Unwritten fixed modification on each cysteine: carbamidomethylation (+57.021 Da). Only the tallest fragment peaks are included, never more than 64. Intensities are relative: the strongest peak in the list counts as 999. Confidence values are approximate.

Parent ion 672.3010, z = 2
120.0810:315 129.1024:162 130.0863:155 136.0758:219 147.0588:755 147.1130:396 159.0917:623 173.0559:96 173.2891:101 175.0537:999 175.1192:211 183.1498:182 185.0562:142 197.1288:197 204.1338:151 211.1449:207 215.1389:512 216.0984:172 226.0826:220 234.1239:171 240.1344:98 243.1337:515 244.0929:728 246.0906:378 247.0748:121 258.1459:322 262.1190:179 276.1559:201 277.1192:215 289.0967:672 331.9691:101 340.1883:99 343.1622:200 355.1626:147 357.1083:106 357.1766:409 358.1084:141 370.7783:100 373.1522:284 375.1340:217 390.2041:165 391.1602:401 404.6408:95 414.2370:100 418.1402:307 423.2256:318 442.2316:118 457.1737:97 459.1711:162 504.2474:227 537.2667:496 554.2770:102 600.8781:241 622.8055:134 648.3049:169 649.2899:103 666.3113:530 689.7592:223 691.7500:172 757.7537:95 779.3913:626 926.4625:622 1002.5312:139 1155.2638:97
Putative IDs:
- (+43.01)-MNEFLENFEK (99%)
Modifications: carbamylation on the N-terminus | Elemental formula: C59H86N14O20S | Theoretical neutral mass: 1342.5864 Da | Mass error: +0.8 ppm | Protein match: Protein NipSnap homolog 3A (NIPSNAP3A, Q9UFN0) | Residues: 49-58 | Species: Homo sapiens | Observed mass: 1342.587 Da
Ions assigned: 147.11 y_1+ | 276.16 y_2+ | 423.23 y_3+ | 537.27 y_4+ | 666.31 y_5+ | 779.39 y_6+ | 390.20 y_6++ | 926.46 y_7+ | 175.05 b_1+ | 289.10 b_2+ | 418.14 b_3+ | 129.10 y_1-H2O+ | 130.09 y_1-NH3+ | 258.15 y_2-H2O+ | 648.30 y_5-H2O+ | 649.29 y_5-NH3+ | 147.06 a_1+ | 215.14 int LE-CO | 216.10 int NE-CO | 226.08 int NE-H2O | 234.12 int NF-CO | 243.13 int LE | 244.09 int NE | 262.12 int NF | 277.12 int EF | 357.18 int LEN | 373.15 int NEF-H2O | 391.16 int NEF | 504.25 int NEFL | 120.08 F immonium

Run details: Sample source (organism): Homo sapiens. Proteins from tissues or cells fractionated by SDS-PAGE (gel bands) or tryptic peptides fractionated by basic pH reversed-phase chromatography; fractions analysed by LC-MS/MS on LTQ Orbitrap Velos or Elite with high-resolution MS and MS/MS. The sample: clinical group: histologically normal; time: adult; material: monocytes; extract: basic reversed-phase peptide fractionation; method: basic reversed-phase fractionation, LTQ Orbitrap Elite; fraction: 09. Proteins were subjected to digestion with trypsin. Peptides were fragmented with HCD.